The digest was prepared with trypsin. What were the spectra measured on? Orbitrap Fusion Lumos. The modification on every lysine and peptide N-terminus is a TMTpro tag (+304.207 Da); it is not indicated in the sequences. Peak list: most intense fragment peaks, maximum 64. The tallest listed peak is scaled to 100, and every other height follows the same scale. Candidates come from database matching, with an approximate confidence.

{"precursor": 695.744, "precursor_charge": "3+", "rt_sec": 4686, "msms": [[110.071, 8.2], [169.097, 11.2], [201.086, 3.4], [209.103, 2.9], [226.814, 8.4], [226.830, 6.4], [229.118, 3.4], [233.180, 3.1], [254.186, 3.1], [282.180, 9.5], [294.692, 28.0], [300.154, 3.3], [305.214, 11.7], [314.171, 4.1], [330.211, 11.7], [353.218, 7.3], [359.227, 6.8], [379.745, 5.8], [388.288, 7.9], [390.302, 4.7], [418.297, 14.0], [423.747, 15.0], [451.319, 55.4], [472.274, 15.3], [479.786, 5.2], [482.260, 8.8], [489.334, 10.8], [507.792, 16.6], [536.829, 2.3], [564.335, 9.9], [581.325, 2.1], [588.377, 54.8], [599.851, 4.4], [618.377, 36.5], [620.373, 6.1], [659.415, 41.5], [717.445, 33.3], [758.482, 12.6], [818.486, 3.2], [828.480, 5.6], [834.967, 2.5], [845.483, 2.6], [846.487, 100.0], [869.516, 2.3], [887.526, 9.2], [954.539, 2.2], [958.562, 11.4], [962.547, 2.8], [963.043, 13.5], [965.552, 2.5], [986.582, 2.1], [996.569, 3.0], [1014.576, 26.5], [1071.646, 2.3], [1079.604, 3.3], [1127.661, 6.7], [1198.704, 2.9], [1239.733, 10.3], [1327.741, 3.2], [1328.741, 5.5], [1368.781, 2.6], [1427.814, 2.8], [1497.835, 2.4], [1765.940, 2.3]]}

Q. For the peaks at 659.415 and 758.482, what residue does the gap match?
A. They sit 99.067 apart, and that matches valine (V) (residue mass 99.068).

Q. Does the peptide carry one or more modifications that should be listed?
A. No, none to report.

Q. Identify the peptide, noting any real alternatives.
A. LAEVEPALAEVAHK
Conf.: 99%

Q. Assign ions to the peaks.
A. 110.071 is immonium H, 169.097 is int. PA, 201.086 is int. AE, 209.103 is int. AH, 229.118 is int. EV, 282.180 is int. PAL, 294.692 is y2^2+, 300.154 is int. AEV, 305.214 is cleaved tag, 314.171 is int. LAE, 330.211 is y3^2+, 353.218 is int. PALA, 379.745 is y4^2+, 390.302 is a1, 418.297 is b1, 451.319 is y1, 479.786 is y6^2+, 482.260 is int. PALAE, 489.334 is b2, 581.325 is int. PALAEV, 588.377 is y2, 618.377 is b3, 620.373 is y9^2+, 659.415 is y3, 717.445 is b4, 758.482 is y4, 828.480 is b5-18, 846.487 is b5, 869.516 is y5-18, 887.526 is y5, 958.562 is y6, 986.582 is a7, 996.569 is b7-18, 1014.576 is b7, 1071.646 is y7, 1127.661 is b8, 1198.704 is b9, 1239.733 is y9, 1327.741 is b10, 1368.781 is y10, 1497.835 is b12

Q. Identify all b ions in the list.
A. b1, b2, b3, b4, b5, b7, b8, b9, b10 and b12.

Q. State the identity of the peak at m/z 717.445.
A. The signal at m/z 717.445 corresponds to b4, namely the first 4 residues (LAEV), charge 1+.

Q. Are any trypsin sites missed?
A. There are none.

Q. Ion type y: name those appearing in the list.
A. y1, y2, y3, y4, y5, y6, y7, y9 and y10.